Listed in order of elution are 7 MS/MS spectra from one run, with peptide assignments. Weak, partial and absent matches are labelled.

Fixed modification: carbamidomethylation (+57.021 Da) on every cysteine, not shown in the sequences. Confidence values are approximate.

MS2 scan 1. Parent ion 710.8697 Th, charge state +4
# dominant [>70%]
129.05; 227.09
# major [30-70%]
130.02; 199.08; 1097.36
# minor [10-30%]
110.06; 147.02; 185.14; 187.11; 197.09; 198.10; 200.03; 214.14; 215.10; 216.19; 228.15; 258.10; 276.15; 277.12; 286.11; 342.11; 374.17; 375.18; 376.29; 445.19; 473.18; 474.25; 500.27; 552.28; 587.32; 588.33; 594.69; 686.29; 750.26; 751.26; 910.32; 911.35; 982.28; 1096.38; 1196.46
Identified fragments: 147.02 (y1); 276.15 (y2); 374.17 (y7 2+); 552.28 (b15 3+); 129.05 (y1-H2O); 258.10 (y2-H2O); 750.26 (b7-NH3); 214.14 (a2); 110.06 (immonium H)
Best hit: QLAM[Oxidation]HVAASKPEFVKPEDVSADVVEK
Estimated probability: 0.90
Mods: oxidation on M4
Monoisotopic mass: 2839.4426 Da
Mass error: +2.5 ppm
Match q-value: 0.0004
Precursor neutral mass: 2839.450 Da

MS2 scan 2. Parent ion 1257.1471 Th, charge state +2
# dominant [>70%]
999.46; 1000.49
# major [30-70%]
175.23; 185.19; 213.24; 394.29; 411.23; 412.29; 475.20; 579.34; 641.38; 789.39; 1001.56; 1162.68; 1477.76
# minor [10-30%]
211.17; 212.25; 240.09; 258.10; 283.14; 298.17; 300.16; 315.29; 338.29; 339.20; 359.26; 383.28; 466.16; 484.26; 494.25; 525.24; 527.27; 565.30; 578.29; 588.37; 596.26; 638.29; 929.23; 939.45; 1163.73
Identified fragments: 175.23 (y1); 338.29 (y2); 475.20 (y3); 588.37 (y4); 789.39 (y6); 999.46 (y8); 1162.68 (y9); 213.24 (b2); 527.27 (b5); 641.38 (b6); 185.19 (a2); 1163.73 (y9 isotope)
Best hit: LVEQGNPEAVSVQYPLSNLHYR
Estimated probability: 0.90
Mods: none
Monoisotopic mass: 2512.2710 Da
Mass error: +3.4 ppm
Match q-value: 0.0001
Precursor neutral mass: 2512.280 Da

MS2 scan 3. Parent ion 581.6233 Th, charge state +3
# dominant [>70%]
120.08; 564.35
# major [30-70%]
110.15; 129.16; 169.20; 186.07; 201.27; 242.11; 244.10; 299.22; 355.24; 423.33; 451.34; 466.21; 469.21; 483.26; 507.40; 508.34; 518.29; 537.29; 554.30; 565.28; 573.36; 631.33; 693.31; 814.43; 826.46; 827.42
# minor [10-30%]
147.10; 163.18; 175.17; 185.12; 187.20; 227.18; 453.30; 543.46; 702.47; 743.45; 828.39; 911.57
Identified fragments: 175.17 (y1); 185.12 (b2); 693.31 (b12 2+); 702.47 (y6-H2O)
Best hit: LAANWPLEQDDMLAR
Estimated probability: 0.45
Precursor neutral mass: 1741.848 Da

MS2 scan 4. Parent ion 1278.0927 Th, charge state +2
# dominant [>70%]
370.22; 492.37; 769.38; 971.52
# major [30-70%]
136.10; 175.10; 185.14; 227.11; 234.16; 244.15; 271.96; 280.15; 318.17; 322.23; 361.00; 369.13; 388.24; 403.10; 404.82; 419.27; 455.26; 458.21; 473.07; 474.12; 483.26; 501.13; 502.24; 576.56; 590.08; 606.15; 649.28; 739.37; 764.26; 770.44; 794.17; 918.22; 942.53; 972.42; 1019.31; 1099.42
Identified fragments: 175.10 (y1); 322.23 (y2); 492.37 (y4); 606.15 (y5); 769.38 (y6); 971.52 (y8); 1099.42 (y9); 244.15 (b2); 388.24 (b4); 501.13 (b5); 227.11 (b2-NH3); 370.22 (b4-H2O); 483.26 (b5-H2O); 136.10 (immonium Y); 770.44 (y6 isotope); 972.42 (y8 isotope)
Best hit: DQSGIYNYDSSLLQSDYNGLFR
Estimated probability: 0.90
Mods: none
Monoisotopic mass: 2554.1612 Da
Mass error: +3.8 ppm
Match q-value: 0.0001
Precursor neutral mass: 2554.171 Da

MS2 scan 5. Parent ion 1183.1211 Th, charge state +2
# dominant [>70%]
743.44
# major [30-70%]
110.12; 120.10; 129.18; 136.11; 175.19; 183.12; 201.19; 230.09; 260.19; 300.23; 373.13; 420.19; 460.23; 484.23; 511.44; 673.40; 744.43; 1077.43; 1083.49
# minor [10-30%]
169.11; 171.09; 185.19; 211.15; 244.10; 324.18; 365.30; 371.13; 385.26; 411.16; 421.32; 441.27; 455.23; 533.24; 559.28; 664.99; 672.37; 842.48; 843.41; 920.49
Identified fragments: 175.19 (y1); 373.13 (y3); 559.28 (y4); 673.40 (y5); 1077.43 (y9); 201.19 (b2); 300.23 (b3); 371.13 (b4); 183.12 (b2-H2O); 120.10 (immonium F); 136.11 (immonium Y)
Best hit: TVVAGQSFGGLSALYAGLNWPTR
Estimated probability: 0.90
Mods: none
Monoisotopic mass: 2364.2226 Da
Mass error: +2.1 ppm
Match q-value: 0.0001
Precursor neutral mass: 2364.228 Da

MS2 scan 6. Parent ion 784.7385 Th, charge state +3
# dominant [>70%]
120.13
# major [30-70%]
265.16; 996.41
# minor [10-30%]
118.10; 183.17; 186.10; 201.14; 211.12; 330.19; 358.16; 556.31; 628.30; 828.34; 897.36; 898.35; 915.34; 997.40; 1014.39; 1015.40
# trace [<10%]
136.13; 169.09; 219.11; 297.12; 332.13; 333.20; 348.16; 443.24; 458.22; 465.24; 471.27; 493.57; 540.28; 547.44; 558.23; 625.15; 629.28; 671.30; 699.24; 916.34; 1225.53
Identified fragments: 118.10 (y1); 265.16 (y2); 465.24 (b4); 628.30 (b5); 699.24 (b6); 828.34 (b7); 915.34 (b8); 458.22 (b8 2+); 1014.39 (b9); 556.31 (b10 2+); 897.36 (b8-H2O); 996.41 (b9-H2O); 547.44 (b10-H2O 2+); 671.30 (a6); 120.13 (immonium F); 136.13 (immonium Y); 898.35 (b8-H2O isotope); 916.34 (b8 isotope); 997.40 (b9-H2O isotope)
Best hit: LLTHYAESVPIFLSMAEGQFV
Estimated probability: 0.90
Mods: none
Monoisotopic mass: 2351.1872 Da
Mass error: +2.8 ppm
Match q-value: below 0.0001
Organism: Salmonella phage
Precursor neutral mass: 2351.194 Da

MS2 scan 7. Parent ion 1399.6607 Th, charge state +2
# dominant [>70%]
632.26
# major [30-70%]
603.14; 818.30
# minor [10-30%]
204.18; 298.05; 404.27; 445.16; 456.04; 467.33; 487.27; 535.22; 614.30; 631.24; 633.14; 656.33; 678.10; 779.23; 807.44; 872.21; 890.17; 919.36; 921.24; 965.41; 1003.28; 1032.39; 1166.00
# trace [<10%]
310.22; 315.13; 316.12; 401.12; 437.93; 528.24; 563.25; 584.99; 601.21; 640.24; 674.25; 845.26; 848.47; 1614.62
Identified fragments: 204.18 (y2); 404.27 (y4); 535.22 (y5); 632.26 (y6); 818.30 (y7); 919.36 (y8); 1032.39 (y9); 1614.62 (y14); 614.30 (y6-H2O); 456.04 (b5-H2O); 603.14 (b6-H2O); 674.25 (b7-H2O); 890.17 (b9-H2O); 1003.28 (b10-H2O); 779.23 (a8); 633.14 (y6 isotope)
Best hit: EDGGDM[Oxidation]ADTLYPVLSWLTWPMSIGK
Estimated probability: 0.90
Mods: oxidation on M6
Monoisotopic mass: 2797.2979 Da
Mass error: +3.2 ppm
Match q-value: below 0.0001
Precursor neutral mass: 2797.307 Da

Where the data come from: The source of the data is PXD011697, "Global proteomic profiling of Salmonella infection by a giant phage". Source organism: Salmonella phage SPN3US. Sample details: material: cells; medium: M9CA medium with glucose. Proteolysis: trypsin. MS/MS acquired on Orbitrap Fusion Lumos. Fragments were measured at unit resolution, so match them within 0.5 m/z.